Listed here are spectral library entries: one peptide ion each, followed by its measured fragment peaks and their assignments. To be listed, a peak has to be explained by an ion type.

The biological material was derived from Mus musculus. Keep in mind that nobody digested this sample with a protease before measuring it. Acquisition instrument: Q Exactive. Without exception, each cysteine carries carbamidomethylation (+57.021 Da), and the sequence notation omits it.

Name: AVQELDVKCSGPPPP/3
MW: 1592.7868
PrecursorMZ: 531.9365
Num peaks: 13
101.071 24 immonium Q
102.055 12 immonium E
116.071 34 y1
143.118 66 a2
171.113 30 b2
213.123 100 y2
299.172 12 b3
310.175 35 y3
428.214 13 b4
433.184 19 KCSG internal
656.319 11 b6
737.381 32 b7-H2O
1187.583 28 b11
P(correct): 0.99

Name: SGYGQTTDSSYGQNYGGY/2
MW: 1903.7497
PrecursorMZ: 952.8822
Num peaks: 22
101.071 6 immonium Q
136.075 100 immonium Y
182.080 47 y1
221.091 16 y2-H2O
239.101 22 y2
278.112 24 y3-H2O
287.135 6 GQT internal
296.123 16 y3
300.128 7 GQN internal
308.122 10 b3
335.134 10 NYG internal
349.148 8 YGQ internal
365.142 6 b4
459.185 14 y4
463.191 10 YGQN internal
475.190 6 b5-H2O
493.203 11 b5
573.226 10 y5
594.248 6 b6
677.286 6 b7-H2O
810.320 6 b8
897.344 6 b9
P(correct): 0.99

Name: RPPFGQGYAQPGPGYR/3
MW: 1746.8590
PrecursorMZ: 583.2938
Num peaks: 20
101.071 12 immonium Q
120.081 14 immonium F
136.076 39 immonium Y
175.119 11 y1
200.103 5 AQ internal
309.156 8 PGPG internal
492.256 15 y4
549.277 15 y5
646.330 100 y6
683.362 7 b6
740.384 29 b7
757.359 9 y7-NH3
774.390 9 y7
845.429 8 y8
875.450 13 a8
903.448 31 b8
946.489 10 a9
974.483 31 b9
1074.545 6 a10
1102.543 16 b10
P(correct): 0.99